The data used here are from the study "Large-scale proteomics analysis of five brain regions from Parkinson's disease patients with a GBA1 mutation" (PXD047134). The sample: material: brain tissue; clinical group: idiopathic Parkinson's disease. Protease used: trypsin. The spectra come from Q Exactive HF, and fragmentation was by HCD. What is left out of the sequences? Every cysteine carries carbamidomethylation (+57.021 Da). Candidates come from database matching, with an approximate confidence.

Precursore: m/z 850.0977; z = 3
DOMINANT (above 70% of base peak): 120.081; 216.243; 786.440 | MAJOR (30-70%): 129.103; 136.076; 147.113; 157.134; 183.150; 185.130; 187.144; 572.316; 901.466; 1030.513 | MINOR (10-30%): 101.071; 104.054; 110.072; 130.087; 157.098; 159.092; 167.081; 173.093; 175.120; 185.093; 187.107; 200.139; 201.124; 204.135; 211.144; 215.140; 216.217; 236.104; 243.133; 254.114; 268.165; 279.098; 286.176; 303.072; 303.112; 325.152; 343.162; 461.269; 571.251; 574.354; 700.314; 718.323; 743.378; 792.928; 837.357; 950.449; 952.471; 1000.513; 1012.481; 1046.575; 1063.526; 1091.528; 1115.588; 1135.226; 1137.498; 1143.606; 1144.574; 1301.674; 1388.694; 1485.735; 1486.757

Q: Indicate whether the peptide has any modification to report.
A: No reportable modification.

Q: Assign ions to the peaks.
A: 129.103 is y1-H2O; 130.087 is y1-NH3; 136.076 is Imm-Y; 147.113 is y1; 187.107 is y2-NH3; 204.135 is y2; 279.098 is b2; 343.162 is PSSA internal; 461.269 is y5; 574.354 is y6; 743.378 is y15++; 786.440 is y8; 837.357 is b8; 901.466 is y9; 950.449 is b9; 1012.481 is y10-H2O; 1030.513 is y10; 1063.526 is b10; 1143.606 is y11; 1301.674 is y13; 1388.694 is y14; 1485.735 is y15

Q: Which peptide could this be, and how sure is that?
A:
* YDLESASAILPSSAIEDPDLGSLGK, 99%

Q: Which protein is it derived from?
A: Rab11 family-interacting protein 5 (RAB11FIP5, Q9BXF6), residues 203 to 227.

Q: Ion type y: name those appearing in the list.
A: y1, y2, y5, y6, y8, y9, y10, y11, y13, y14 and y15.

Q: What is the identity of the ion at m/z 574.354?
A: At m/z 574.354 the ion is y6, which denotes the last 6 residues (LGSLGK), charge 1+.

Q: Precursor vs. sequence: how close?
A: The m/z calculates to 850.0937, so the error is +4.7 ppm.